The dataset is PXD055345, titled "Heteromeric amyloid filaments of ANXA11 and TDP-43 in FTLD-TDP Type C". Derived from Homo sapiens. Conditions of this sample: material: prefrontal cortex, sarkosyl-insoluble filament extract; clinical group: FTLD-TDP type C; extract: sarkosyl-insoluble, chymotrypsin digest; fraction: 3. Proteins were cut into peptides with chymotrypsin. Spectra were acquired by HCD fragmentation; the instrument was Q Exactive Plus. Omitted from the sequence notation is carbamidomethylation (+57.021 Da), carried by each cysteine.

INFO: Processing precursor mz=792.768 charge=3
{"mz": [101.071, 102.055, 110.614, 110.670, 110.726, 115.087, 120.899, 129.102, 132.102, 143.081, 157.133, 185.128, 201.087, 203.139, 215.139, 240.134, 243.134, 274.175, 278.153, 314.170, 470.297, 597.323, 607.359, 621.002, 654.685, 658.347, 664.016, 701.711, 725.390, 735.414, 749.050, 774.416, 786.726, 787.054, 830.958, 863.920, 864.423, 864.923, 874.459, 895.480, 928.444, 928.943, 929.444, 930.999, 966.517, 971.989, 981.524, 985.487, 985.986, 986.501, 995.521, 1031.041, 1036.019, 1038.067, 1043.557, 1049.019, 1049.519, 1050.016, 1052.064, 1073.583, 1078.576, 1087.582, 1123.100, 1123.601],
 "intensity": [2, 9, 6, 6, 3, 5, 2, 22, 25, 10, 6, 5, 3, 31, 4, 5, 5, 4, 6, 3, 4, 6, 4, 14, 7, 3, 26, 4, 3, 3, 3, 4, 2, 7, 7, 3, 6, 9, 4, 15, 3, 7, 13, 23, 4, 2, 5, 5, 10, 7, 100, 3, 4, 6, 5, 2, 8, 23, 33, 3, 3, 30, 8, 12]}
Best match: IEKVHQLETQNRALEAELAAL - 0.99
Elemental formula: C103H174N30O34; Intensity explained: 57%; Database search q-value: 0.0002; Precursor neutral mass: 2375.282 Da
Peaks accounted for: 995.521 is b_17²⁺ | 1052.064 is b_18²⁺ | 203.139 is y_2 | 1087.582 is b_19²⁺ | 132.102 is y_1 | 930.999 is b_16²⁺ | 895.480 is b_15²⁺ | 1123.601 is y_20-NH3²⁺ | 143.081 is internal AA | 102.055 is Imm-E | 1123.100 is b_20²⁺ | 830.958 is b_14²⁺ | 185.128 is y_2-H2O | 115.087 is internal AA-CO | 243.134 is b_2 | 1043.557 is b_18-NH3²⁺ | 470.297 is b_4 | 774.416 is b_13²⁺ | 607.359 is b_5 | 215.139 is a_2 | 274.175 is y_3 | 735.414 is b_6 | 201.087 is internal EA | 314.170 is internal ALE | 101.071 is Imm-Q